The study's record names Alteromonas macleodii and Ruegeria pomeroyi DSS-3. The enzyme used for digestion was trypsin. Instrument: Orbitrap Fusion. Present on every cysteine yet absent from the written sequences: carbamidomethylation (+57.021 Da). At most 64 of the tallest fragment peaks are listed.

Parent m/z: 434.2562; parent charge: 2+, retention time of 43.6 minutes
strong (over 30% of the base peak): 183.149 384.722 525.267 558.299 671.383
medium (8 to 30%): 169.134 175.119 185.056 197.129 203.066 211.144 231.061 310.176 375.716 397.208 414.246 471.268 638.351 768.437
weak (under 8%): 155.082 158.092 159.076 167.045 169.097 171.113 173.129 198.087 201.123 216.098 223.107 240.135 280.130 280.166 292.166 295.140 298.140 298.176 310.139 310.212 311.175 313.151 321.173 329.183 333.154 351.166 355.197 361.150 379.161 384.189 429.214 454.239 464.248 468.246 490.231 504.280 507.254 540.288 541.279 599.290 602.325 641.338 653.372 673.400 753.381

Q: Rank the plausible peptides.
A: VPLSGPAAR
Chance of being right: 0.99

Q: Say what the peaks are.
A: 155.082 (internal GP); 158.092 (y1-17); 169.097 (internal PA); 169.134 (a2); 173.129 (internal LS-28); 175.119 (y1); 183.149 (internal PL-28); 197.129 (b2); 201.123 (internal LS); 211.144 (internal PL); 240.135 (internal PAA); 280.166 (internal PLS-18); 298.176 (internal PLS); 310.212 (b3); 313.151 (internal SGPA); 355.197 (internal PLSG); 375.716 (y8-18(2+)); 384.722 (y8(2+)); 414.246 (y4); 454.239 (y5-17); 471.268 (y5); 540.288 (y6-18); 558.299 (y6); 653.372 (y7-18); 671.383 (y7); 768.437 (y8)
Likely interfering peptide: DDLGASYK (2+), giving 231.061 (b2); 310.176 (y2); 397.208 (y3); 468.246 (y4); 525.267 (y5); 638.351 (y6); 753.381 (y7)